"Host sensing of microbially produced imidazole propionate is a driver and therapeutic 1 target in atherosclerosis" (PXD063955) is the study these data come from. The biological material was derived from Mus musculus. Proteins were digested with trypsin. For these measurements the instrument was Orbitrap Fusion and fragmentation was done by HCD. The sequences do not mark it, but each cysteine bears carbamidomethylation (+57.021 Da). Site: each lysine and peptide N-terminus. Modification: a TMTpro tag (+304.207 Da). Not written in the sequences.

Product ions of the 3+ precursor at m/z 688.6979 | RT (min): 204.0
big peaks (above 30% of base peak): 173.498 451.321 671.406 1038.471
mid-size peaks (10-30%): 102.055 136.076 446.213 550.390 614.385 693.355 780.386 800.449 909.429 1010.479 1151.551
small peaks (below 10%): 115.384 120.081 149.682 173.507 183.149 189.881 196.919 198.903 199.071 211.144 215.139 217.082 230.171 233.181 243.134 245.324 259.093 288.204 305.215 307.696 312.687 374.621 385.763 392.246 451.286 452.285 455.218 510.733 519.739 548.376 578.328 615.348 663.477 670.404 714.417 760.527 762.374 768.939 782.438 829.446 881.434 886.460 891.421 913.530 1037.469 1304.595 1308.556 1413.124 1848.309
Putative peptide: SWDSEEILEGYK - 99%
Formula: C81[13C]14H144N16[15N]4O30 | Mass error: +0.5 ppm | Intensity explained: 66% | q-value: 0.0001 | Protein: Asparagine--tRNA ligase, cytoplasmic (Nars1, Q8BP47) | Position in protein: 490-501 | Measured neutral mass: 2063.072 Da | Order taken from the database: none
Annotation:
451.321  y1
614.385  y2
307.696  y2^2
671.406  y3
800.449  y4
913.530  y5
392.246  b1
578.328  b2
693.355  b3
780.386  b4
909.429  b5
1038.471  b6
1151.551  b7
782.438  y4-18
762.374  b4-18
891.421  b5-18
881.434  a5
1010.479  a6
199.071  internal SE-18
215.139  internal EI-28
217.082  internal SE
243.134  internal EI
259.093  internal EE
102.055  immonium E
136.076  immonium Y
305.215  tag ion